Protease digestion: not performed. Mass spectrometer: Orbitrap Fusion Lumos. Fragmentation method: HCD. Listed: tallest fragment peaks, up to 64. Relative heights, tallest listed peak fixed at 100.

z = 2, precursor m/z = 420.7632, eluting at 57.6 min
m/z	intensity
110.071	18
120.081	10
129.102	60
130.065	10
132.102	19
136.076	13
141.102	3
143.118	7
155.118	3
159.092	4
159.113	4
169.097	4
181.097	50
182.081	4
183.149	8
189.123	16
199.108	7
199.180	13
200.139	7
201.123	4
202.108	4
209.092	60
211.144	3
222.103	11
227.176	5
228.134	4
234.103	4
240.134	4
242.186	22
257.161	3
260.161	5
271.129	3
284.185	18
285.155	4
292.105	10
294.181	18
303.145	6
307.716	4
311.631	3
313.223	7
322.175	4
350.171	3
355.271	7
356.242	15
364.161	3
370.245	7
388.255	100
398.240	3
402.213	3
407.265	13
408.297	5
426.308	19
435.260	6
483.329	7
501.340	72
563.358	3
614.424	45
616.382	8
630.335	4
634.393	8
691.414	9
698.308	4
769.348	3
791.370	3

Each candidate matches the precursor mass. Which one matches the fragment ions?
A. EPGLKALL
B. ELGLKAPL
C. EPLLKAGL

The answer is C, EPLLKAGL. Matched b and y ions stand at 4 for A, 2 for B and 8 for C.

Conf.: very strong, 99%
Annotated peaks:
- y4, 388.26
- y5, 501.34
- b2-18, 209.09
- y6, 614.42
- internal LK, 242.19
- y1, 132.10
- internal LLKA, 426.31
- y2, 189.12
- y7^2, 356.24
- internal LL-28, 199.18
- b7-18, 691.41
- b6-18, 634.39
- internal PL-28, 183.15
- internal LLK, 355.27
- y4-18, 370.25
- internal LKA, 313.22
- a2, 199.11
- internal KA, 200.14
- b4-18, 435.26
- y3, 260.16
- internal LL, 227.18
- b3-18, 322.18
- y6^2, 307.72
- internal PL, 211.14
- internal KAG, 257.16
- b5-18, 563.36